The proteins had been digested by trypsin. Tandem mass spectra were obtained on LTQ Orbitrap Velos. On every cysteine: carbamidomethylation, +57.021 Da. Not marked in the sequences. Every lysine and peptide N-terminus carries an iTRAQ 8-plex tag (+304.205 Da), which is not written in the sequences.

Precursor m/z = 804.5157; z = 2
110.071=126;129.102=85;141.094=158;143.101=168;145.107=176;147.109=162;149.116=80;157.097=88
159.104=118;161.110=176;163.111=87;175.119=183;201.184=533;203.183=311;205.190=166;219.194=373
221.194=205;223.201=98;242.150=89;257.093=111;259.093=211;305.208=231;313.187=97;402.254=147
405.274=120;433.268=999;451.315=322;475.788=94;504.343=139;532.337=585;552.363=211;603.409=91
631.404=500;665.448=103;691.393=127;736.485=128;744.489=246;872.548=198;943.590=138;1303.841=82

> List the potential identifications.
1) QVVLQALTK, near certain

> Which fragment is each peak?
b1 (433.27) | b2 (532.34) | b3 (631.40) | y1 (451.32) | b4 (744.49) | y2 (552.36) | b5 (872.55) | a2 (504.34) | b6 (943.59) | y4 (736.49) | a1 (405.27) | y3 (665.45) | int(LQA) (313.19) | a3 (603.41) | int(LQ) (242.15)

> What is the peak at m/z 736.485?
Identity of m/z 736.485: y4 - the last 4 residues (ALTK), charge 1+.

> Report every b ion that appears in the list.
b1, b2, b3, b4, b5 and b6.

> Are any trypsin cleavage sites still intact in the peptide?
It has none.